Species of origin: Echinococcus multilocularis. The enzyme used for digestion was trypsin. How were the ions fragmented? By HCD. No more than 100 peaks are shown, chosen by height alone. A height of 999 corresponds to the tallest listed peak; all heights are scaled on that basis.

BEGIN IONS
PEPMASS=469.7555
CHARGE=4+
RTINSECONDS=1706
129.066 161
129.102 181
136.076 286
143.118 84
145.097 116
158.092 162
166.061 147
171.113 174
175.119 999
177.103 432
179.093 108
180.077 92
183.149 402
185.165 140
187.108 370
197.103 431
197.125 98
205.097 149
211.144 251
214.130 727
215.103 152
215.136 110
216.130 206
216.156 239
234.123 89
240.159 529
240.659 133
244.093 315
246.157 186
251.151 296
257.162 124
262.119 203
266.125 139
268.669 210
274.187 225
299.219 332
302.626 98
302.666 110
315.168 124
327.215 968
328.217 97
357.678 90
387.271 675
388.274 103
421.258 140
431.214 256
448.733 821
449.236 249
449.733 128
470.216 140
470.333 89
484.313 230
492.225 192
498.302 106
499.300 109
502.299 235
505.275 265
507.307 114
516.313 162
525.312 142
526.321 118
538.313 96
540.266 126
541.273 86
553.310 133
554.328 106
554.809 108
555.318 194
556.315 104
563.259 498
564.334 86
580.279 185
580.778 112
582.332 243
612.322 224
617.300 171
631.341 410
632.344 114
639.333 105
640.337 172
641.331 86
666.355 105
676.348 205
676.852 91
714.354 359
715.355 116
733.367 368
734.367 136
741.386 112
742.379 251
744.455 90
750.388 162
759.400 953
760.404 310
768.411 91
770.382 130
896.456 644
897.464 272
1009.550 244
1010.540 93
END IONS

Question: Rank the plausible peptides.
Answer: GRIPTGADVLHQEDIVR
How sure: firm
Close rivals: n/a

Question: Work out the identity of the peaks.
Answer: internal GA at 129.066, y1-NH3 at 158.092, y1 at 175.119, internal IP-CO at 183.149, internal DV-CO at 187.108, b2-NH3 at 197.103, internal IP at 211.144, b2 at 214.130, internal DV at 215.103, internal GAD at 244.093, internal LH at 251.151, y2-NH3 at 257.162, internal HQ at 266.125, y2 at 274.187, a3 at 299.219, b3 at 327.215, b3 M+1 at 328.217, y3 at 387.271, y3 M+1 at 388.274, y7²⁺ at 448.733, y7²⁺ M+1 at 449.236, y7²⁺ M+2 at 449.733, y4 at 502.299, y8²⁺ at 505.275, b5-H2O at 507.307, b5 at 525.312, y9²⁺ at 554.809, b6 at 582.332, y10²⁺ at 612.322, y5 at 631.341, y5 M+1 at 632.344, y11-NH3²⁺ at 639.333, y12²⁺ at 676.348, y12²⁺ M+1 at 676.852, y6-H2O at 741.386, y6-NH3 at 742.379, b8-H2O at 750.388, y6 at 759.400, y6 M+1 at 760.404, y7 at 896.456, y7 M+1 at 897.464, y8 at 1009.550

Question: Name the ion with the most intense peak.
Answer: The peak at m/z 175.119 is y1: the last residue (R), charge 1+.

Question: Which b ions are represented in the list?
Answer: b2, b3, b5 and b6.

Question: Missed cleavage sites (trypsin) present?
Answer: Yes, 1: after R2.

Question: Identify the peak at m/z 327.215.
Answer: The signal at m/z 327.215 is annotated b3: the first 3 residues (GRI), charge 1+.